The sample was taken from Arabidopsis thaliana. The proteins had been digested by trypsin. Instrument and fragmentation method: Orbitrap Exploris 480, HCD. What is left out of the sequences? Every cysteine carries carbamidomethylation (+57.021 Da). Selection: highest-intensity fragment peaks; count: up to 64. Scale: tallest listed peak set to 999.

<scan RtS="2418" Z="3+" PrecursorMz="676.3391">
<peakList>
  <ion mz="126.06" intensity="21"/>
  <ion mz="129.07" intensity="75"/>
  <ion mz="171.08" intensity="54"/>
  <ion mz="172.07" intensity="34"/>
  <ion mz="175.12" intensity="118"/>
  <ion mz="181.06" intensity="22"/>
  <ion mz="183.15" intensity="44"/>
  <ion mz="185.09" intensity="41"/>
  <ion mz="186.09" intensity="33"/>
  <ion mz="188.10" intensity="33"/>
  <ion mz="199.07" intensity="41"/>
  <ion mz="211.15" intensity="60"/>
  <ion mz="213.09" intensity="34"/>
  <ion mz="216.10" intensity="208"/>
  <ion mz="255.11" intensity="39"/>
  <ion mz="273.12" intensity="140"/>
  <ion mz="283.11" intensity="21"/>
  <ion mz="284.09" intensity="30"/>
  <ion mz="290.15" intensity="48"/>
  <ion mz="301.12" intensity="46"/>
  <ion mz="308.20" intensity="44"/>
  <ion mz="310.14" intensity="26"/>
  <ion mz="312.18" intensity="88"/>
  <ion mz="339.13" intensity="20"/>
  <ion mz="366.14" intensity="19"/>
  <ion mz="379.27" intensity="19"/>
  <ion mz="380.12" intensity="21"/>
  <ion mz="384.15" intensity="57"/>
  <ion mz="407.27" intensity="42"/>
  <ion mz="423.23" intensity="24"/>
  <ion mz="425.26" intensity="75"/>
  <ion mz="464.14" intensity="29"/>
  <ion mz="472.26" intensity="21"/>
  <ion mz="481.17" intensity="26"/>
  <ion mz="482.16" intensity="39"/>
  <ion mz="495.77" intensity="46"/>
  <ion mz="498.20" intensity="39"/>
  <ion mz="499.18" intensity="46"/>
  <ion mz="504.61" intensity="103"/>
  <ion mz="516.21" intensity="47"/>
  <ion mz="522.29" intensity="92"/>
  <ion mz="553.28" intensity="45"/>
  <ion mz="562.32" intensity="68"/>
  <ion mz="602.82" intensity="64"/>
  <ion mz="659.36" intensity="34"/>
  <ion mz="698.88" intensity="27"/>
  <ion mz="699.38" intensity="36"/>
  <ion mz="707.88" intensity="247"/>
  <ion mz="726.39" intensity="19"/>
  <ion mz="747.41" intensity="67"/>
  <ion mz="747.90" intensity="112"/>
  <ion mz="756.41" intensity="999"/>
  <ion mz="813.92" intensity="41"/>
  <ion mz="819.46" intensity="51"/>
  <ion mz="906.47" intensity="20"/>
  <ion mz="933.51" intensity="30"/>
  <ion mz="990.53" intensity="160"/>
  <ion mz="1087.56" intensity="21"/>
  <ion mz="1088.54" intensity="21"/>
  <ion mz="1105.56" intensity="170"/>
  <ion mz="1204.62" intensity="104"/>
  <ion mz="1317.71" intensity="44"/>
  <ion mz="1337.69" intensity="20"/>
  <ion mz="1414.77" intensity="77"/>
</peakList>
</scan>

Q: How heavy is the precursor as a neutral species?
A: Applying (m/z − 1.00728) × 3 yields 2025.995 Da.

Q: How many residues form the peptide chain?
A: Its length is 19 residues.

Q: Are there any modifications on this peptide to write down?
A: No, none.

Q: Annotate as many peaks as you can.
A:
| m/z | ion |
|---|---|
| 175.12 | y1 |
| 312.18 | y2 |
| 425.26 | y3 |
| 562.32 | y4 |
| 819.46 | y7 |
| 933.51 | y8 |
| 990.53 | y9 |
| 495.77 | y9 2+ |
| 1105.56 | y10 |
| 553.28 | y10 2+ |
| 1204.62 | y11 |
| 602.82 | y11 2+ |
| 1317.71 | y12 |
| 659.36 | y12 2+ |
| 1414.77 | y13 |
| 707.88 | y13 2+ |
| 756.41 | y14 2+ |
| 813.92 | y15 2+ |
| 906.47 | y17 2+ |
| 216.10 | b2 |
| 273.12 | b3 |
| 516.21 | b5 |
| 1088.54 | y10-NH3 |
| 698.88 | y13-H2O 2+ |
| 699.38 | y13-NH3 2+ |
| 747.41 | y14-H2O 2+ |
| 747.90 | y14-NH3 2+ |
| 199.07 | b2-NH3 |
| 255.11 | b3-H2O |
| 384.15 | b4-NH3 |
| 498.20 | b5-H2O |
| 499.18 | b5-NH3 |
| 188.10 | a2 |
| 172.07 | int. NG |
| 183.15 | int. PL-CO |
| 185.09 | int. DP-CO |
| 186.09 | int. GQ |
| 211.15 | int. PL |
| 213.09 | int. DP |
| 301.12 | int. GQD |
| 308.20 | int. PPL |
| 310.14 | int. DPP |
| 407.27 | int. PPLV |
| 423.23 | int. DPPL |
| 522.29 | int. PPLVD |

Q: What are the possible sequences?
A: TNGQDPPLVDGNGSLHLHR
Reliability: 99%
Other candidates: nothing close

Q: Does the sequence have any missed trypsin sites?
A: No site was missed.